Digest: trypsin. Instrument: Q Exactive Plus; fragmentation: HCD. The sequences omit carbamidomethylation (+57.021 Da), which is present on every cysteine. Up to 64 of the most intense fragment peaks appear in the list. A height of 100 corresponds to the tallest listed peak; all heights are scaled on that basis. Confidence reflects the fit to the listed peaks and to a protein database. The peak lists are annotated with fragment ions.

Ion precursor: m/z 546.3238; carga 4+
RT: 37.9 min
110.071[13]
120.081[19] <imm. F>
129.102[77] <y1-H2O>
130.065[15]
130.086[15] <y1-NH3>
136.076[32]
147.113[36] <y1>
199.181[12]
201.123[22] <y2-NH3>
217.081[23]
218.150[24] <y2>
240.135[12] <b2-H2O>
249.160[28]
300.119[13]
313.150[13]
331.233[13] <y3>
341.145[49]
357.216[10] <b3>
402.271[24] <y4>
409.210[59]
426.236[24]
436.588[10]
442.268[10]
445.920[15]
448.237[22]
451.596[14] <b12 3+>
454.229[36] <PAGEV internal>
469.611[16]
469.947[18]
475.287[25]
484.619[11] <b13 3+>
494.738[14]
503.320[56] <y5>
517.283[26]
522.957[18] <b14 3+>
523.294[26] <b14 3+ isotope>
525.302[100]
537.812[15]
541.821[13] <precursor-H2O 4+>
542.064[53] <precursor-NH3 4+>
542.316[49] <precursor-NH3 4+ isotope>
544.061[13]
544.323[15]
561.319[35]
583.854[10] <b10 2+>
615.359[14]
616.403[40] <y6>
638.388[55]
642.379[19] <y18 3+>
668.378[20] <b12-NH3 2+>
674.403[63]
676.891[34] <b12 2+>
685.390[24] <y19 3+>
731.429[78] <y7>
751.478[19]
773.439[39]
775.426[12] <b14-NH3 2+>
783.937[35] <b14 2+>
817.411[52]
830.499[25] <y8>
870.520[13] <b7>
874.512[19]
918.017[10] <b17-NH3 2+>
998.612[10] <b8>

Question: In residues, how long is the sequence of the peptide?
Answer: Number of residues: 20.

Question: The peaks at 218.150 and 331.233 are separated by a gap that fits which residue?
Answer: The gap equals 113.083 and corresponds to leucine or isoleucine (L/I), which has a residue mass of 113.084.

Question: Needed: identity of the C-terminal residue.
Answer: K = lysine.

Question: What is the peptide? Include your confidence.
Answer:
- KEVFRPLKPAGEVDLTALAK, 90%